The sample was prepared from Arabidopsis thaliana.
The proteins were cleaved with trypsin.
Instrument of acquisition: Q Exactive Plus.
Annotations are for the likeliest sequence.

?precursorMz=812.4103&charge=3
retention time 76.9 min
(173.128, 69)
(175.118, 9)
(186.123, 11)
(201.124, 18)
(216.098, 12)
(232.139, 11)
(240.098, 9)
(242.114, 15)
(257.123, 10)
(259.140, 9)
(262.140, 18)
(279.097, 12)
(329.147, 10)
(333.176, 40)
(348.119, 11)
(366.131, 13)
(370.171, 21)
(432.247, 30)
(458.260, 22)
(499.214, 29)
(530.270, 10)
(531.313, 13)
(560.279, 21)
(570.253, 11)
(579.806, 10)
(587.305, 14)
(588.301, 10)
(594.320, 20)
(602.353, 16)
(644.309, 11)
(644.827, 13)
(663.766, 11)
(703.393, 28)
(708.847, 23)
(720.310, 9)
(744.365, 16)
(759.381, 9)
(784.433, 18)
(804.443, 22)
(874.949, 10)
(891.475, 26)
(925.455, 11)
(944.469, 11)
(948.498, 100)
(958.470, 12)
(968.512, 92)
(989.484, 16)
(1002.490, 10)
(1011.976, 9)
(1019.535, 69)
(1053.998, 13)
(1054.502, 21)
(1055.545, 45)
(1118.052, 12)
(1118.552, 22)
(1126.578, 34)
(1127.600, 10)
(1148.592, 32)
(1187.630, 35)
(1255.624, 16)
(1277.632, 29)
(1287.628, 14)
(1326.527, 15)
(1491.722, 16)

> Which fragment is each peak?
  948.498 y10
  173.128 a2
  1019.535 y11
  333.176 y3
  1148.592 y12
  432.247 y4
  1277.632 y13
  703.393 y7
  891.475 y9
  708.847 b13++
  1118.552 y22++ M+1
  458.260 b4
  804.443 y8
  1054.502 y21++ M+1
  201.124 b2
  262.140 y2
  989.484 y20++
  744.365 b14++
  602.353 y6
  1491.722 y15
  587.305 b5
  1287.628 b12
  531.313 y5
  1053.998 y21++
  1118.052 y22++
  216.098 internal AGS
  186.123 internal GK
  1002.490 b20++
  530.270 b10++
  579.806 b11++
  759.381 b7

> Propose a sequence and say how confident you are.
SIKEETAGKDVEEAGSTTAVVADK
Assignment confidence: 99%

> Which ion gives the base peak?
The annotation at m/z 948.498 is y10, which stands for the last 10 residues (GSTTAVVADK), charge 1+.

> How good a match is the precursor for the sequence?
From the calculated m/z, 812.4098, an error of +0.6 ppm follows.